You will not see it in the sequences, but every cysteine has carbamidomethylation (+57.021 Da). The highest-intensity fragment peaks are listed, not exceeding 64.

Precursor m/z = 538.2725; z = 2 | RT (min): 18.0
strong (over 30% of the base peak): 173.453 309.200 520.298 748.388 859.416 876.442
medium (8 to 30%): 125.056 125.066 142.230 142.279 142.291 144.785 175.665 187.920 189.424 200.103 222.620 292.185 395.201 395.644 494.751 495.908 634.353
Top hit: AQQNNVEHK(+8.01) 0.99
Elemental formula: C37[13C]6H70N14[15N]2O16
Explained intensity: 34%
Cleavages seen: 4 of 8
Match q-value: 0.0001
Source protein: Small ribosomal subunit protein eS7 (RPS7, P62081)
Location: 161-169
Order not shown by the fragments: A1-Q2, V6-E7, H8-K9
Labelled peaks: b2 = 200.103; y2 = 292.185; y4 = 520.298; y6 = 748.388; y7-NH3 = 859.416; y7 = 876.442

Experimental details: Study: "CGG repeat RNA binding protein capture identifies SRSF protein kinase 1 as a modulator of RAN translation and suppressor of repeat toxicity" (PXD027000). Sampled organism(s): Homo sapiens. Sample conditions: strain: HEK293T; material: cells; extract: FLAG pull-down of PP7-tagged RNA. Proteins were proteolysed with trypsin. MS/MS on Orbitrap Fusion, fragmentation by HCD.